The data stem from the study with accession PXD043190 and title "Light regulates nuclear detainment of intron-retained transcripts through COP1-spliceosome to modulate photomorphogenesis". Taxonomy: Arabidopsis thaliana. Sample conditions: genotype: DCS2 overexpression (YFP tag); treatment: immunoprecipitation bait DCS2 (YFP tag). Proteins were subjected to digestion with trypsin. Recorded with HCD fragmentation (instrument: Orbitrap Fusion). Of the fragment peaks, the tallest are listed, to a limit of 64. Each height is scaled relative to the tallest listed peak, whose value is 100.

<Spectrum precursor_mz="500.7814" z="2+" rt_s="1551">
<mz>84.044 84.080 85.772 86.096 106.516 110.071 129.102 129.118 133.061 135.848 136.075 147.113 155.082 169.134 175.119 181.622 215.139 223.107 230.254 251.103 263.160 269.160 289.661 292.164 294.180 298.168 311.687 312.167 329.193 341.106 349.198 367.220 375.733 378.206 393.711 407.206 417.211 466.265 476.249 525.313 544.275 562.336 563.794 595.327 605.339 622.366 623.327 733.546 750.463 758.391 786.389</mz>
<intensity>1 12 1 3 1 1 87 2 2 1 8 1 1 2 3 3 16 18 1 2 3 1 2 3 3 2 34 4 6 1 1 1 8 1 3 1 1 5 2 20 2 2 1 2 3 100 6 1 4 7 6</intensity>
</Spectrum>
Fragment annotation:
- 84.08: Imm-K-NH3
- 136.08: Imm-Y
- 155.08: int PG
- 175.12: y1
- 223.11: a2
- 251.10: b2
- 263.16: y5(2+)
- 292.16: int YK
- 294.18: int PPV
- 311.69: y6(2+)
- 312.17: y3-NH3
- 329.19: y3
- 367.22: y7-NH3(2+)
- 375.73: y7(2+)
- 476.25: b4
- 525.31: y5
- 605.34: y6-NH3
- 622.37: y6
- 750.46: y7
Possible sequences:
  SYKPPVPGR (98%)
Modified residues: none
Chemical formula: C46H73N13O12
Calculated mass: 999.5502 Da
Share of listed intensity explained: 58%
Bond coverage: 5 of 8
Observed mass: 999.548 Da
Order taken from the database: S1-Y2, P5-V6, P7-G8